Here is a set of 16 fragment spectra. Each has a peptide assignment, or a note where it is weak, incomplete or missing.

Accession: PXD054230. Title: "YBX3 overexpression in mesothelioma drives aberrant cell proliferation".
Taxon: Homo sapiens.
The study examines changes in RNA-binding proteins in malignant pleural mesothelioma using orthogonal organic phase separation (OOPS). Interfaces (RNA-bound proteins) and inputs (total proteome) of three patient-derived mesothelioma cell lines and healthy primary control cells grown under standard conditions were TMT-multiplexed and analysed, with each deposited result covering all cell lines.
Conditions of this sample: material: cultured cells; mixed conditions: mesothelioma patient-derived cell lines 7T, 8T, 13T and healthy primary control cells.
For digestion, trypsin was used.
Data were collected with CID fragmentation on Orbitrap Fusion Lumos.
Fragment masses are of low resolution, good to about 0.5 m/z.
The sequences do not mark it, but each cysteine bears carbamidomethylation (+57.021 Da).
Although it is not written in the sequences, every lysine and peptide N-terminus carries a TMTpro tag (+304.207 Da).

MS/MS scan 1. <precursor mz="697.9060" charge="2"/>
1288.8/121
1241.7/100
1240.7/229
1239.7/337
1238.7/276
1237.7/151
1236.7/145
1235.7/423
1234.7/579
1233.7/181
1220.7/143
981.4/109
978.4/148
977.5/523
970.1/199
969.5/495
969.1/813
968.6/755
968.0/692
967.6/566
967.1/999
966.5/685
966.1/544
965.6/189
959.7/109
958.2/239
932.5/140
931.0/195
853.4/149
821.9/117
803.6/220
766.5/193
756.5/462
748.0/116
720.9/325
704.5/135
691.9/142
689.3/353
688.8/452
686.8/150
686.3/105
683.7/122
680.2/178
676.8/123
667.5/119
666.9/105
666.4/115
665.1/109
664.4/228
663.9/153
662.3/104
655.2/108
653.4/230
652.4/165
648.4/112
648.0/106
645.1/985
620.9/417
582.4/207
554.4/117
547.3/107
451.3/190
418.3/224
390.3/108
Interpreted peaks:
  977.5 y10
  418.3 b1 +L
  1220.7 b10
  390.3 a1
  688.8 prec-H2O²⁺
  978.4 y10+i
Ranked matches:
* LGTGGFGNVIR, probability 30%
* anything else, probability 70%
Observed mass: 1393.797 Da

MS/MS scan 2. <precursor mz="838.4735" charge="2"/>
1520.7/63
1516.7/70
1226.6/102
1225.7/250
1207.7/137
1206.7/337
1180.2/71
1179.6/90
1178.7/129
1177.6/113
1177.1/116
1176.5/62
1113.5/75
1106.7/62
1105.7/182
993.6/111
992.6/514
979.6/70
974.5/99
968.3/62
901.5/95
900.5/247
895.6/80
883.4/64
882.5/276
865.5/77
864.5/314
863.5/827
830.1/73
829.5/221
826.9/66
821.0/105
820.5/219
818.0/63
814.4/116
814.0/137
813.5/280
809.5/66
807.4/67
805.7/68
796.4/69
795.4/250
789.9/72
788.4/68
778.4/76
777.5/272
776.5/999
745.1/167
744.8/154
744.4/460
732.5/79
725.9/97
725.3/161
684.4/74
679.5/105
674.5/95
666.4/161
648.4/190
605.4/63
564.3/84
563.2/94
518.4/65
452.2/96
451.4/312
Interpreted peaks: none made
Ranked matches: no reliable match
Observed mass: 1674.932 Da

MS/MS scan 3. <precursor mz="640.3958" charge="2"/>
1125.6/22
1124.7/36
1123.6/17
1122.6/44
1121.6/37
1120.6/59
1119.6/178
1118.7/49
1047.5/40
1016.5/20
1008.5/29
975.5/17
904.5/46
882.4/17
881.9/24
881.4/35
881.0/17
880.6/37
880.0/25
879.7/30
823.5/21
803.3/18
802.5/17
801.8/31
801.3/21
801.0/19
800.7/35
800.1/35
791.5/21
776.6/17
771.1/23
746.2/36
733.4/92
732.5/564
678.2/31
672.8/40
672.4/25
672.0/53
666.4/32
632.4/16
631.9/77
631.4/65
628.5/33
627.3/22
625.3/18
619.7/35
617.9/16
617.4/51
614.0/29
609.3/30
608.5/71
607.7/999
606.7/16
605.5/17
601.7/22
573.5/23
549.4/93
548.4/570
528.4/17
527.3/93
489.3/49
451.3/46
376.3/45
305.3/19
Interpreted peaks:
  451.3 y1 +K
  548.4 y2 +P
  904.5 y6
  376.3 b1 +A
  732.5 b5
  549.4 y2+i
  733.4 b5+i
Ranked matches:
* AASPTPK, probability 45%
* anything else, probability 55%
Observed mass: 1278.777 Da

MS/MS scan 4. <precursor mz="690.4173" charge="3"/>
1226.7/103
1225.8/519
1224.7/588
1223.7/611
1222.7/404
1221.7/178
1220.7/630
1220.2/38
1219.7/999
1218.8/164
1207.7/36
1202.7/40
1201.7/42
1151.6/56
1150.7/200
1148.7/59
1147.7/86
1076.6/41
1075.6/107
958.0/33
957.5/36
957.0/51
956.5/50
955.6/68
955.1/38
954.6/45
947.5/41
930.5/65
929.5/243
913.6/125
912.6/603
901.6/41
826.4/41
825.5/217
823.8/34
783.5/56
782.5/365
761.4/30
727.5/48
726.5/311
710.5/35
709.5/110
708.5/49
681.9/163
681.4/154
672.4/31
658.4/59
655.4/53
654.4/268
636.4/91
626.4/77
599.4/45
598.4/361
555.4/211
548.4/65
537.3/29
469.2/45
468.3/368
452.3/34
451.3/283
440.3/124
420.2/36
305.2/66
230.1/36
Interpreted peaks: none made
Ranked matches: unknown
Observed mass: 2068.230 Da

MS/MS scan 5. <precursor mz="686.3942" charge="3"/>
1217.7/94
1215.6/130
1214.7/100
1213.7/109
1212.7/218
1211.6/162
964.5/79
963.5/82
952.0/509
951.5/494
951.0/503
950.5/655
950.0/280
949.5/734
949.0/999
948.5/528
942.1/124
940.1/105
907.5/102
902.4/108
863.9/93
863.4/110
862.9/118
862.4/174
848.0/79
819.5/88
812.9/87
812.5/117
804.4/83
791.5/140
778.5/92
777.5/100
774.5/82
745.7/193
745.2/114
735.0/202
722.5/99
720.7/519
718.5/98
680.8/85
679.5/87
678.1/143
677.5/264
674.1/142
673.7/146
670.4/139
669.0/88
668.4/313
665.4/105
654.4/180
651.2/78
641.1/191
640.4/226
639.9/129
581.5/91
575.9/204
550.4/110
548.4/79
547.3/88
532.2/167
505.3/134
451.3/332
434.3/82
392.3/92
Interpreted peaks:
  718.5 y6
  575.9 y7²⁺ +K
  812.5 y12²⁺
  434.3 b1 +E
  547.3 b2 +I
  907.5 b6
  670.4 b7²⁺ +K
  735.0 b8²⁺ +E
  791.5 b9²⁺ +I
  848.0 b10²⁺ +L
  942.1 b12²⁺ +TS
  774.5 b5-H2O
Ranked matches:
* EIGTSDKEILTSR, probability 90%
Elemental formula: C76[13C]14H155N19[15N]4O30; Calculated monoisotopic mass: 2056.1661 Da; Mass error: -2.6 ppm; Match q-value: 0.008; Protein match: Polyribonucleotide nucleotidyltransferase 1, mitochondrial (PNPT1, Q8TCS8); Observed mass: 2056.161 Da

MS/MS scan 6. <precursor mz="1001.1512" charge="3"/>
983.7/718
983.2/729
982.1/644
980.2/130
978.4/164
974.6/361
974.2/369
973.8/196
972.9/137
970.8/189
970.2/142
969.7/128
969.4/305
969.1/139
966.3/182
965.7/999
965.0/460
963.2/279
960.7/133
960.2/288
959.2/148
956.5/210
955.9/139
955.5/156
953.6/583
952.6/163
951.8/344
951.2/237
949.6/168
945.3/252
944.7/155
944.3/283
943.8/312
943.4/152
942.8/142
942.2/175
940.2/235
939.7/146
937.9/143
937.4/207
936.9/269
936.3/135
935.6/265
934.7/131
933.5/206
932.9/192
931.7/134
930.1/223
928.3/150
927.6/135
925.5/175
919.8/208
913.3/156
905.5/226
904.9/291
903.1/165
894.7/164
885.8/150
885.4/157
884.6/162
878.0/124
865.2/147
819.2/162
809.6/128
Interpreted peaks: none made
Ranked matches: unknown
Observed mass: 3000.432 Da

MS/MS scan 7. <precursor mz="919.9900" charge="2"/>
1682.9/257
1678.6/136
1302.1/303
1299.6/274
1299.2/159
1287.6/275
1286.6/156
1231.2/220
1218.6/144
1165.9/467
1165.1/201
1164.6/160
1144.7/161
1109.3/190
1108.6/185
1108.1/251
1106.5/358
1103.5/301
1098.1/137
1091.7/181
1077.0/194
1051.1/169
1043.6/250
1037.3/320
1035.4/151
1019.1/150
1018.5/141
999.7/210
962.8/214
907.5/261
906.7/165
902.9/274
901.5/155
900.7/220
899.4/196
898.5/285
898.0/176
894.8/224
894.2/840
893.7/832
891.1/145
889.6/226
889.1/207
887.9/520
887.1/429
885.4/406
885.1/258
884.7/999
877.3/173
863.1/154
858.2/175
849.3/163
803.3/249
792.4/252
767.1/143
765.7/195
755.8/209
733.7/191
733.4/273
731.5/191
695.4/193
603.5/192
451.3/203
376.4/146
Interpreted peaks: none made
Ranked matches: unknown
Observed mass: 1837.965 Da

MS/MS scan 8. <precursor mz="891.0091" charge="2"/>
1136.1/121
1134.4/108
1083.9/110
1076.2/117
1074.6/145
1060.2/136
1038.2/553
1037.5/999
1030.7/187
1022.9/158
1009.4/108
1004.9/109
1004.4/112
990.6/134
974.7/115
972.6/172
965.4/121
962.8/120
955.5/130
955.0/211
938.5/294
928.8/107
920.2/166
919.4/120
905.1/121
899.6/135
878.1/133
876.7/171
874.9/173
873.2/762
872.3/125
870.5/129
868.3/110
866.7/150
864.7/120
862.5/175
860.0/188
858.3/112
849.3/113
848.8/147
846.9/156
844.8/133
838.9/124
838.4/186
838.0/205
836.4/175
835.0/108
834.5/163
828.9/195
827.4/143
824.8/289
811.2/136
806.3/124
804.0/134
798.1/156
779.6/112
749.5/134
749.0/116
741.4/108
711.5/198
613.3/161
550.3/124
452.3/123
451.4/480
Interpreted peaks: none made
Ranked matches: no peptide assigned
Observed mass: 1780.004 Da

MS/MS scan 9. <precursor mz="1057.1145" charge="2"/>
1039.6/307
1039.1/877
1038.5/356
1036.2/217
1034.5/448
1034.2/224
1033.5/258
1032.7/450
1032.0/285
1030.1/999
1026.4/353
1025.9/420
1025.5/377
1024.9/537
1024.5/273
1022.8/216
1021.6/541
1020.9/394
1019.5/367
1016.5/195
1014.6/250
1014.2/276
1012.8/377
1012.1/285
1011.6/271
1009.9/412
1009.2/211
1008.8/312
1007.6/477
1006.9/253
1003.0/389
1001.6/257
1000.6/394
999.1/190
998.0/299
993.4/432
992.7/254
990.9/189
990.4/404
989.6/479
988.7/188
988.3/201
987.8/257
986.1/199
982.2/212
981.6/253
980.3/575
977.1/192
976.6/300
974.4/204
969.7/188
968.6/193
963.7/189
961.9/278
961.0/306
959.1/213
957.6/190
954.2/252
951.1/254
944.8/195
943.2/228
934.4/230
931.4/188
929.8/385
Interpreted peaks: none made
Ranked matches: unassigned
Observed mass: 2112.214 Da

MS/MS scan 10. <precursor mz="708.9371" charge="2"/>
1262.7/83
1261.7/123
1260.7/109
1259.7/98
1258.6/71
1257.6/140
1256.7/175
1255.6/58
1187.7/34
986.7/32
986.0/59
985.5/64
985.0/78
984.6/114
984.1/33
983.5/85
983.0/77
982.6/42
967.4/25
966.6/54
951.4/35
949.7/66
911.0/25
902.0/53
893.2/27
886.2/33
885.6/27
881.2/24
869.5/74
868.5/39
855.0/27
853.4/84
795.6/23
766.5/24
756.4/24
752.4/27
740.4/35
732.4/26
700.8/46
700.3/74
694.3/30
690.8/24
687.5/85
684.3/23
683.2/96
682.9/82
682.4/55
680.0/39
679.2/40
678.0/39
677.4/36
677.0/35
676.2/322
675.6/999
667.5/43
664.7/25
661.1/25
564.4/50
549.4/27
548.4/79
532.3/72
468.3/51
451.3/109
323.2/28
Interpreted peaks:
  451.3 y1 +K
  564.4 y2 +I
  468.3 b1 +Y
  740.4 b4 +TGN
  853.4 b5 +I
  966.6 b6 +I
Ranked matches:
* YTGNIIK, probability 35%
* anything else, probability 65%
Observed mass: 1415.860 Da

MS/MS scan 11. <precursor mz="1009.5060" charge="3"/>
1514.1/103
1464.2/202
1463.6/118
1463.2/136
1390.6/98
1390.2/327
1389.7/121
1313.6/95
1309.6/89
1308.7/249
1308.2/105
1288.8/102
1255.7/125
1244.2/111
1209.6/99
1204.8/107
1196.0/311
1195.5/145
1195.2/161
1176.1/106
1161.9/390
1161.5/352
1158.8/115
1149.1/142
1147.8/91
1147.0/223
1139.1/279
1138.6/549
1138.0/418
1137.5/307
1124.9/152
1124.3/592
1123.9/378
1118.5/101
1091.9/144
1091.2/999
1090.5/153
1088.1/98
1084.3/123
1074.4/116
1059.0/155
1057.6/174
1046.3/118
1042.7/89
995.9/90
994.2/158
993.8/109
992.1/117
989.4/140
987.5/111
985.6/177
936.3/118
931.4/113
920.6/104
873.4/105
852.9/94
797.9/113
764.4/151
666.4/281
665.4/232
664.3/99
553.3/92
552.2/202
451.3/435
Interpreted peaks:
  451.3 y1 +K
  1042.7 b6
  1088.1 b17²⁺
  1288.8 b21²⁺
  764.4 b4-H2O
  1137.5 b7-H2O
Ranked matches:
* YGPCFLLSTGEYACPPGGGMRK, probability 25%
* anything else, probability 75%
Observed mass: 3025.496 Da

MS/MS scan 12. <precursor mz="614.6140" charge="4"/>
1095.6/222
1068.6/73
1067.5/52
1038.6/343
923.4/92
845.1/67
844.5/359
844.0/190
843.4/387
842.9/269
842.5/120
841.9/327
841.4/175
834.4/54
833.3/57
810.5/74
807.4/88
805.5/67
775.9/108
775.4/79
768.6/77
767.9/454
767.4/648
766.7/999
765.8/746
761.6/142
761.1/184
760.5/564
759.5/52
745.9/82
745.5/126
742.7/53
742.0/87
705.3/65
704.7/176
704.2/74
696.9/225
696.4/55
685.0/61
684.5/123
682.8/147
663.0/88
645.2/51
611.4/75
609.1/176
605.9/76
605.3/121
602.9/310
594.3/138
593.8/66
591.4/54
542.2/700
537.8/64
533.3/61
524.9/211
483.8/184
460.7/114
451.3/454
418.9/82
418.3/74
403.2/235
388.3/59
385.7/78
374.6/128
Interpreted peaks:
  483.8 y5²⁺
  605.3 y7²⁺ +QD
  704.7 y9²⁺ +VV
  810.5 y11²⁺ +PD
  418.9 b2²⁺ +VK
  524.9 b4²⁺ +PD
  745.5 b8²⁺
  684.5 b10³⁺ +KE
Ranked matches:
* VKPDVVQDKETER, probability 30%
* anything else, probability 70%
Observed mass: 2454.427 Da

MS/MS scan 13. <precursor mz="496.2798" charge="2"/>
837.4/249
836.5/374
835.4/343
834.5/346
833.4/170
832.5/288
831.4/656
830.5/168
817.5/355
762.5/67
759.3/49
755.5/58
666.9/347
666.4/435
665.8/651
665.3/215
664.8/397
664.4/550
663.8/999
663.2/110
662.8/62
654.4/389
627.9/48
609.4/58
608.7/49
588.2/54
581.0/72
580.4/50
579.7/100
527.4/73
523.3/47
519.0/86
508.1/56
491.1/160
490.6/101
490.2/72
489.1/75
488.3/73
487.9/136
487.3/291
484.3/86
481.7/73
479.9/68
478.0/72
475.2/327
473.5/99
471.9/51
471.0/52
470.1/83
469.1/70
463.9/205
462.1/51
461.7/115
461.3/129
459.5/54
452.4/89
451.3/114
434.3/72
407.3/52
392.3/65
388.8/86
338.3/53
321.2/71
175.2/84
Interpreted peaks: none made
Ranked matches: not identified
Observed mass: 990.545 Da

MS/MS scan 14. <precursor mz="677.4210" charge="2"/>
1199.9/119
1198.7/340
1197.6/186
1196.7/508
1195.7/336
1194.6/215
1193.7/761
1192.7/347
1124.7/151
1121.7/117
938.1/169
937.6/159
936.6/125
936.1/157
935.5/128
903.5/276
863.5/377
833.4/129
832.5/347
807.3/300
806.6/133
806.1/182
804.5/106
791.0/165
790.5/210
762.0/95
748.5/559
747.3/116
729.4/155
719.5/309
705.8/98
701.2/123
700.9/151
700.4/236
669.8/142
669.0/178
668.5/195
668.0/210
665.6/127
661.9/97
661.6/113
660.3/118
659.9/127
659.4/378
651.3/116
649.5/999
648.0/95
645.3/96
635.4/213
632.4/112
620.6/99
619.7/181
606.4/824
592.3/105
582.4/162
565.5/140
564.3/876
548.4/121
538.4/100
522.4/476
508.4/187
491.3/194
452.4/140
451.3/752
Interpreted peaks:
  451.3 y1 +K
  538.4 y2 +S
  635.4 y3 +P
  748.5 y4 +L
  606.4 b3 +FGP
  719.5 b4 +L
  903.5 b6 +PS
  491.3 b2-H2O
  668.5 prec-H2O²⁺
  452.4 y1+i
Ranked matches:
* FGPLPSK, probability 60%
* anything else, probability 40%
Observed mass: 1352.827 Da

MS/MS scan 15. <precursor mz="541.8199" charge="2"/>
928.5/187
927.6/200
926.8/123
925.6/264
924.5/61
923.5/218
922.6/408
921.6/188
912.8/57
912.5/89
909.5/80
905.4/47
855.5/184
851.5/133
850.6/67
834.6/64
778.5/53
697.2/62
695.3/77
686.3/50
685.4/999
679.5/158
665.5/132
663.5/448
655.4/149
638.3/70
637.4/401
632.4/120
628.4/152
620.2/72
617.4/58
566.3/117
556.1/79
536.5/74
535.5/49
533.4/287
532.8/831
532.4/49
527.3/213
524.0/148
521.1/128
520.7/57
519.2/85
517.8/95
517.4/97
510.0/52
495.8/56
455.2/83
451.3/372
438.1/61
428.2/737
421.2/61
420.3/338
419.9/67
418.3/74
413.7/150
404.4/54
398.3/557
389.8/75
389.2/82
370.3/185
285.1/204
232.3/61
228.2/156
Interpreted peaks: none made
Ranked matches: unassigned
Observed mass: 1081.625 Da

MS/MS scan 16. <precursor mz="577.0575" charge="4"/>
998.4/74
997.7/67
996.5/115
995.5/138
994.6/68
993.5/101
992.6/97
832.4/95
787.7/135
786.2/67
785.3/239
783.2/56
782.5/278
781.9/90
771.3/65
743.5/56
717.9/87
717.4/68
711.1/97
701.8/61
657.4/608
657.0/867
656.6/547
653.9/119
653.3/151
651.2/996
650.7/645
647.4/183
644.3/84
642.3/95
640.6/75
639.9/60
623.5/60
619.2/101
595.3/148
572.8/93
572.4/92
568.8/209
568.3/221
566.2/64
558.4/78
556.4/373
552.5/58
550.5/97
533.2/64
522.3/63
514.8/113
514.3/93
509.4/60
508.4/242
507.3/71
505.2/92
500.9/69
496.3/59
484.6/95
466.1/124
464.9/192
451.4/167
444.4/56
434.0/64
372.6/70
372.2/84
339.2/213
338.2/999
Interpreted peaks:
  338.2 y2 +YR
  500.9 y5²⁺ +DKD
  558.4 y6²⁺ +D
  639.9 y7²⁺ +Y
  781.9 y10²⁺ +GQV
  832.4 y11²⁺ +T
  642.3 b3 +VTH
  743.5 b4 +T
  372.2 b4²⁺
  464.9 b6²⁺ +GQ
  514.8 b7²⁺ +V
  653.3 b9²⁺ +YD
  657.0 b12³⁺ +DKD
  644.3 b9-H2O²⁺
  505.2 b2 or b7-H2O²⁺
  711.1 b10²⁺ or b13³⁺
  572.8 prec-H2O⁴⁺
Ranked matches:
* VTHTGQVYDDKDYR, probability 65%
* anything else, probability 35%
Observed mass: 2304.201 Da